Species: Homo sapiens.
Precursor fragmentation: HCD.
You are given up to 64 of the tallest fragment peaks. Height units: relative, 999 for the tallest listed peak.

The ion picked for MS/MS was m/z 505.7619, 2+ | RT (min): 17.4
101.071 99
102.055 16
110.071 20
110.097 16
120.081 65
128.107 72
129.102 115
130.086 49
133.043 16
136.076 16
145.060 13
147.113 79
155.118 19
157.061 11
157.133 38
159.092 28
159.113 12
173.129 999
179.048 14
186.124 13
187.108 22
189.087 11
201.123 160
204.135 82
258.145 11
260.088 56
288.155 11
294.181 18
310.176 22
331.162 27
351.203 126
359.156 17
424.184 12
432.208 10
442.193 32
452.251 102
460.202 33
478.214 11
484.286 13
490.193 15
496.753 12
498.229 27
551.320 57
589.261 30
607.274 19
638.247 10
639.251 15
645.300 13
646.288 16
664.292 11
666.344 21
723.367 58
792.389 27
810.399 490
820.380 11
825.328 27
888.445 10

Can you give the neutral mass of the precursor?
From (m/z − 1.00728) × 2 we get 1009.509 Da.

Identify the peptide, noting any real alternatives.
TVSGDVTFGK (0.99)

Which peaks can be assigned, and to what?
120.081 is immonium F, 129.102 is y1-H2O, 130.086 is y1-NH3, 145.060 is SG internal, 147.113 is y1, 173.129 is a2, 186.124 is y2-H2O, 187.108 is y2-NH3, 201.123 is b2, 204.135 is y2, 260.088 is SGD internal, 288.155 is b3, 351.203 is y3, 359.156 is VSGD internal, 432.208 is a5, 442.193 is b5-H2O, 452.251 is y4, 460.202 is b5, 496.753 is parent-H2O++, 551.320 is y5, 666.344 is y6, 723.367 is y7, 792.389 is y8-H2O, 810.399 is y8